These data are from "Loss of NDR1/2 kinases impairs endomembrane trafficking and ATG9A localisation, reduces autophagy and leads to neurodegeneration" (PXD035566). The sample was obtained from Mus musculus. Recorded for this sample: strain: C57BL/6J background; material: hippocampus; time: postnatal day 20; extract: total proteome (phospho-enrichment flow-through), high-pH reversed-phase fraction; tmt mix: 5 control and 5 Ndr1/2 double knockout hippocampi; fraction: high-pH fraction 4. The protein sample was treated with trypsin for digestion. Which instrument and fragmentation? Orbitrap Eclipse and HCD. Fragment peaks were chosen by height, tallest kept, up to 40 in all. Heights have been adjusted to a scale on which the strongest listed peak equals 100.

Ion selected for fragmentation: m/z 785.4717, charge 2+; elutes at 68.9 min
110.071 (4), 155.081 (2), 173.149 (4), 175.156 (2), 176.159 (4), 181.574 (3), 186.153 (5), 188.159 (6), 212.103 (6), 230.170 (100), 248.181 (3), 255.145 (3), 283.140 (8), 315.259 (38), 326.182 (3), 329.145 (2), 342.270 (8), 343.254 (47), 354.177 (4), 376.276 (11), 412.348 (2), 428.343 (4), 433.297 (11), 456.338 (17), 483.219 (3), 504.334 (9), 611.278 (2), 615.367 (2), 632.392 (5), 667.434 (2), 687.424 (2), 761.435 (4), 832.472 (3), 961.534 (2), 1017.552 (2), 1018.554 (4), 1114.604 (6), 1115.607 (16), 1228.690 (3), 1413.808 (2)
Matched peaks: internal-PG (155.081), internal-PGG (212.103), intact tag (230.170), internal-PGGA (283.140), a1 (315.259), internal-AEQ (329.145), b1 (343.254), internal-PGGAA (354.177), y1 (376.276), a2 (428.343), y2 (433.297), b2 (456.338), internal-PGGAAE (483.219), y3 (504.334), y4-NH3 (615.367), y4 (632.392), b5 (667.434), y5 (761.435), y6 (832.472), y9 (1017.552), y10 (1114.604)
Possible identities:
1) (+229.16)-ILPGGAAEQAGK(+229.16), confident, 99%
Modifications: a TMT 6/10/11-plex tag on the N-terminus and a TMT 6/10/11-plex tag on K12
Protein match: Protein bassoon (Bsn, O88737)
Measured neutral mass: 1568.929 Da
Residues the ladder does not order: none